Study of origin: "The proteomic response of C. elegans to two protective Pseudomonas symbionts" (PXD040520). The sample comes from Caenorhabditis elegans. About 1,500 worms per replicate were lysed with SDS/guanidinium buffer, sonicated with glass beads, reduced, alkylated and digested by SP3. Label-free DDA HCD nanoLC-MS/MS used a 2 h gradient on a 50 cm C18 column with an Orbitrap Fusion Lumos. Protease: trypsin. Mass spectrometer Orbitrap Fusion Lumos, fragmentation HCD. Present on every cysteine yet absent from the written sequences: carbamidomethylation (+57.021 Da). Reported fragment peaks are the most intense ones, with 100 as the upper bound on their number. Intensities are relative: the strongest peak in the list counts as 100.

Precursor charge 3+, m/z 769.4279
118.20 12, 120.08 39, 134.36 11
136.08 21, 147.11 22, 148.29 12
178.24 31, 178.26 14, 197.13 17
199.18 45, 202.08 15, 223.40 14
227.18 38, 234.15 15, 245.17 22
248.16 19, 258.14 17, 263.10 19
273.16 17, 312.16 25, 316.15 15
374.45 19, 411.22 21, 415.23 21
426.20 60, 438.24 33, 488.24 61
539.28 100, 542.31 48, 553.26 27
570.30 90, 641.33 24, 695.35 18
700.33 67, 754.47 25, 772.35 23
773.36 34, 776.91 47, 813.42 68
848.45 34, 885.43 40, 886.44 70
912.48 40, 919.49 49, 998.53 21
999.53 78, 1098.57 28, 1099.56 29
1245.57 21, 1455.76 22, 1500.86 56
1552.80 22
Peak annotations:
mz,ion
147.11,y1
438.24,y3
553.26,y4
700.33,y5
813.42,y6
912.48,y7
1098.57,y9
1455.76,y12
1552.80,y13
776.91,y13(2+)
227.18,b2
754.47,b7
258.14,y2-NH3
199.18,a2
316.15,int(LDS)
570.30,int(PPLFD)
641.33,int(PPLFDA)
120.08,immonium F
136.08,immonium Y
Best hit: LILDSIVPPLFDAVLFDYQK
Probability: 0.99
Could also be: none in contention
Monoisotopic mass: 2305.2610 Da; Error: +0.4 ppm; Taxon: Caenorhabditis elegans; Stretches of unproven order: L3-V7, P9-F11, D12-A13, Y18-Q19